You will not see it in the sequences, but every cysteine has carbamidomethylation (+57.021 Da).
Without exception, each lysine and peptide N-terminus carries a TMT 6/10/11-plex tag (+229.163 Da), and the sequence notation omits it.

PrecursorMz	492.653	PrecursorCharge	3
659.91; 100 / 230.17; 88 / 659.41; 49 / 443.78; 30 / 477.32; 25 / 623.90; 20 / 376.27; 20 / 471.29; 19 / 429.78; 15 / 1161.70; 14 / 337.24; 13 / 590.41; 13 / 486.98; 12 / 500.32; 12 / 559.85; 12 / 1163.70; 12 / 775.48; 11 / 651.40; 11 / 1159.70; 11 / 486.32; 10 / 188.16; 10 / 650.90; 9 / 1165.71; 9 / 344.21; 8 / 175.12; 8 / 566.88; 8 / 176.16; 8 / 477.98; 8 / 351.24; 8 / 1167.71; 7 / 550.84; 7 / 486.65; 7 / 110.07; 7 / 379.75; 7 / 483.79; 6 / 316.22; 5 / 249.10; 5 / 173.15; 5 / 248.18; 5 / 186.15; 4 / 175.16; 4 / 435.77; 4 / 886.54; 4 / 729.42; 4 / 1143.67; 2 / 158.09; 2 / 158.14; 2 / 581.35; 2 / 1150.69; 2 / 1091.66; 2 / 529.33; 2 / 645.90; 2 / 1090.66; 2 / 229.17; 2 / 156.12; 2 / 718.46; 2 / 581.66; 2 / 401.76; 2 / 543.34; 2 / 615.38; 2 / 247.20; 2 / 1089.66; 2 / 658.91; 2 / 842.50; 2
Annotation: 230.17 (tag ion), 443.78 (b4^2+), 477.32 (y2), 376.27 (y1), 590.41 (y3), 486.98 (parent-NH3^3+), 500.32 (b5^2+), 775.48 (y5), 344.21 (b1), 566.88 (y6^2+), 351.24 (b2^2+), 550.84 (b6^2+), 486.65 (parent-H2O^3+), 379.75 (b3^2+), 316.22 (a1), 886.54 (b4), 718.46 (y4), 543.34 (internal KGQ)
Rank 1: NKGQLTK
Match probability: 99%
Competing matches: n/a
Modifications: only the fixed ones | Formula: C57[13C]12H121N14[15N]3O17 | Calculated monoisotopic mass: 1474.9440 Da | Matched intensity: 39% | Protein match: Septin-7 (Septin7, O55131) | Location: 326-332 | Protein's organism: Mus musculus | Residues the ladder does not order: none

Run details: Material from Mus musculus was analysed. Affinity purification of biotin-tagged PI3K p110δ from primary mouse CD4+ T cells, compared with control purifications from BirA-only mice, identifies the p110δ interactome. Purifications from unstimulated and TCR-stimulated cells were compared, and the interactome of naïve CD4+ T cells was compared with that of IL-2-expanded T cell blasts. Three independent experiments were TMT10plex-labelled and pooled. Sample details: material: CD4+ T cell blasts; extract: streptavidin affinity purification; mixed: p110δ-AviTag vs control pull-down, unstimulated vs TCR-stimulated. Digestion of the proteins employed trypsin. Which instrument and fragmentation? Q Exactive Plus and HCD.